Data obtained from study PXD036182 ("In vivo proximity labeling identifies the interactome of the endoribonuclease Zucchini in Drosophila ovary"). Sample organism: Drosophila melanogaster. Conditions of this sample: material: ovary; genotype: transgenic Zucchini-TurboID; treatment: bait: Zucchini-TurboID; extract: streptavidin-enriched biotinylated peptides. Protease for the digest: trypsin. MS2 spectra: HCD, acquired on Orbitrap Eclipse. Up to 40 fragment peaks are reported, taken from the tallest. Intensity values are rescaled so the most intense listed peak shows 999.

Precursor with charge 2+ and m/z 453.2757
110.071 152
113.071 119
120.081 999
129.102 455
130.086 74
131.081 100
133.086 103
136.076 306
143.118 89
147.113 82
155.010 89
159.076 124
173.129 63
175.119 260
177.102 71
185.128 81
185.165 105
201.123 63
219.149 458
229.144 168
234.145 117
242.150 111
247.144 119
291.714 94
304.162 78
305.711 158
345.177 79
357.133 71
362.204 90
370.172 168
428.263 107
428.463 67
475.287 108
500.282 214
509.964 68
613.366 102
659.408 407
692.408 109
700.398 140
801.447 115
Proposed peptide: FVALLQSK
Estimated probability: 99%
Lower-ranked matches: -
Modifications: none
Molecular formula: C43H72N10O11
Precursor error: -1.5 ppm
Share of listed intensity explained: 52%
Neutral mass: 904.537 Da
Order not fixed by the main ion series: F1-V2, A3-L4
Peak labels:
120.081 → immonium F
219.149 → a2
129.102 → y1-H2O
659.408 → y6
229.144 → y4-H2O(2+)
247.144 → b2
234.145 → y2
242.150 → int(LQ)
475.287 → y4
362.204 → y3
147.113 → y1
185.128 → int(AL)
345.177 → y3-NH3
130.086 → y1-NH3